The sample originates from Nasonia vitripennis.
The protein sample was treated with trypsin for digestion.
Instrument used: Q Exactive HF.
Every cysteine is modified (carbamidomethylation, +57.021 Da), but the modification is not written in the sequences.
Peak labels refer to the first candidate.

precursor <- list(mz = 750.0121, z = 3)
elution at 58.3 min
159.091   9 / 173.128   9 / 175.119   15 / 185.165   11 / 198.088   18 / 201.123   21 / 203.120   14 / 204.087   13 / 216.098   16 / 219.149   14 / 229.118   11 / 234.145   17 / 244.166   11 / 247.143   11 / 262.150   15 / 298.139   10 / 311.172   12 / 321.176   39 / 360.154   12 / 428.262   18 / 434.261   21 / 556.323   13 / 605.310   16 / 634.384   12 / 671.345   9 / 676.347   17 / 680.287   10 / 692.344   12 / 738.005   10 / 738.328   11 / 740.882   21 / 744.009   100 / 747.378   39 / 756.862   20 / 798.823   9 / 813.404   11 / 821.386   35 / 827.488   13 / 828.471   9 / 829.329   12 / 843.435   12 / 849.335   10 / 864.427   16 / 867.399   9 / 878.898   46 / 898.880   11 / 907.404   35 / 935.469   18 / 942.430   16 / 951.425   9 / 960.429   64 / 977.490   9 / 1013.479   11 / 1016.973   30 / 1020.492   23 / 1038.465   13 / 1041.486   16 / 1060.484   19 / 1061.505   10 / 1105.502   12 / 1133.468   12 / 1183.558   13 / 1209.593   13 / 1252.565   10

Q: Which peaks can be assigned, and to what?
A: {"744.009": "precursor-H2O^3", "960.429": "y16^2", "878.898": "y15^2", "321.176": "y3", "821.386": "y14^2", "1016.973": "y17^2", "434.261": "y4", "201.123": "SI internal", "756.862": "y13^2", "1060.484": "y18^2", "935.469": "y9", "198.088": "b2-H2O", "234.145": "y2", "216.098": "b2", "864.427": "y8", "634.384": "y6", "311.172": "b3-H2O", "692.344": "y12^2", "1133.468": "b9-NH3", "898.880": "b15-H2O^2", "798.823": "b13-H2O^2", "173.128": "SI-CO internal", "951.425": "y16-H2O^2"}

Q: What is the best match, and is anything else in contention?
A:
#1 QSIYDEEREYADDTVISSK (99%)
Likely also present: VFFDM[+15.9949]TADGAPVGR [z=2] - y1 175.119, b2 247.143, y4 428.262, y6 556.323, y7 671.345, y9 843.435, y11 1105.502, y12 1252.565